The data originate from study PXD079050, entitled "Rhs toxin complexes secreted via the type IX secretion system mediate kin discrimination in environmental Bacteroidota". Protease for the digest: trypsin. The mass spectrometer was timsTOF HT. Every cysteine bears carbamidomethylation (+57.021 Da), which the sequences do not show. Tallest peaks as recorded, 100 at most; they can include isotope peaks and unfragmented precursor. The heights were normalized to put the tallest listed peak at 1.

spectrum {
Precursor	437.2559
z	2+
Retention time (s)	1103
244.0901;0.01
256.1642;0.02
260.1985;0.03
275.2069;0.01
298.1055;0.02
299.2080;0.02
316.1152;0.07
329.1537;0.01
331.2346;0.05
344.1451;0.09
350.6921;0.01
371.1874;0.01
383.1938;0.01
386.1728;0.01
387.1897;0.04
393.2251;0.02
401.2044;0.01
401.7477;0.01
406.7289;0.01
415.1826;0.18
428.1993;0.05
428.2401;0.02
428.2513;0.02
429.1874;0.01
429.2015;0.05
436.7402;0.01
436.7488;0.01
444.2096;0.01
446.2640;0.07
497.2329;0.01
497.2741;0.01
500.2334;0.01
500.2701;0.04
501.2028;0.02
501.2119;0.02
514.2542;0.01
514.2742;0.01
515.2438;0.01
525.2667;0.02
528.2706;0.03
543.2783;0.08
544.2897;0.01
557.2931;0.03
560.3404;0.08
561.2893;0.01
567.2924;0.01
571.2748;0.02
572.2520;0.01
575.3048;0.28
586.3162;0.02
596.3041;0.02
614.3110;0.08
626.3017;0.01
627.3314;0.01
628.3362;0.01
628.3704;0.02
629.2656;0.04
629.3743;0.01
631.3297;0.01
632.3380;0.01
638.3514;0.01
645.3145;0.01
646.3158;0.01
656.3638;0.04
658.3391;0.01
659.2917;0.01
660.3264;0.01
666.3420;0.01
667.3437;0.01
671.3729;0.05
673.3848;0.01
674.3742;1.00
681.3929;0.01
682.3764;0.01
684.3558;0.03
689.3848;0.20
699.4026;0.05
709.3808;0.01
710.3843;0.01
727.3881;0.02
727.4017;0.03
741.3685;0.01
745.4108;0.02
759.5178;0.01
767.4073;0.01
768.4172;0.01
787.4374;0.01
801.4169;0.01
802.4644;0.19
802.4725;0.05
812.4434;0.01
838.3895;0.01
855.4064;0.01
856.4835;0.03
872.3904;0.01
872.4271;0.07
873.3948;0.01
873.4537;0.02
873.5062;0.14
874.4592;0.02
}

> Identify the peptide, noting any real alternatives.
  AKVEDAIK: near certain, 99%

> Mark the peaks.
260.20: y2+; 298.11: internal-EDA-H2O; 299.21: b3+; 316.12: internal-EDA; 331.23: y3+; 344.15: internal-VED; 393.23: y7-NH3++; 415.18: internal-VEDA; 428.25: b4+; 429.20: internal-EDAI; 446.26: y4+; 525.27: b5-H2O+; 543.28: b5+; 557.29: y5-H2O+; 575.30: y5+; 596.30: b6-H2O+; 614.31: b6+; 656.36: y6-H2O+; 674.37: y6+; 699.40: a7+; 727.40: b7+; 802.46: y7+; 873.51: prec+

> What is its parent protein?
Dipeptidyl-peptidase (D1631_02790, A0A3M7TD27), residues 424 to 431; it is shared, with other genes numbering 1.